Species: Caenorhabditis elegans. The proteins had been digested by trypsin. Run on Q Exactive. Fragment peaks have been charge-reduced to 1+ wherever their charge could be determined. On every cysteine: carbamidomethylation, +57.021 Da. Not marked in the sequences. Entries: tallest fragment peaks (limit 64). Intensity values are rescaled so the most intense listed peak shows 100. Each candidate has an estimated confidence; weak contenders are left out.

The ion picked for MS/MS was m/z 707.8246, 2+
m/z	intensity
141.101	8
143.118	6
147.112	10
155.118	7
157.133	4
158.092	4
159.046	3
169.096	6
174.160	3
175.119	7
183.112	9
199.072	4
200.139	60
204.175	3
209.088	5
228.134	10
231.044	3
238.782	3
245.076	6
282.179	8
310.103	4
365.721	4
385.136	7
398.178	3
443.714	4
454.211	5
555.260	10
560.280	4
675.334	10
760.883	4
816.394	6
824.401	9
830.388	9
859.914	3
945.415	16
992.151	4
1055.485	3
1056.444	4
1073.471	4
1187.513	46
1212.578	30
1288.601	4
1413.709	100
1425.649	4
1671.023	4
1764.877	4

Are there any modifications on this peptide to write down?
The answer is no.

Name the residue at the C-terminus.
It is lysine (K).

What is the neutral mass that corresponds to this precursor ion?
By the relation M = (m/z − 1.00728) × 2, M is 1413.635 Da.

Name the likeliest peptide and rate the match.
NINQDFQTCFK
Posterior probability: 99%

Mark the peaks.
147.112 y(1)
200.139 a(2)
228.134 b(2)
454.211 y(3)
555.260 y(4)
830.388 y(6)
945.415 y(7)
1056.444 y(8)-NH3
1073.471 y(8)
1187.513 y(9)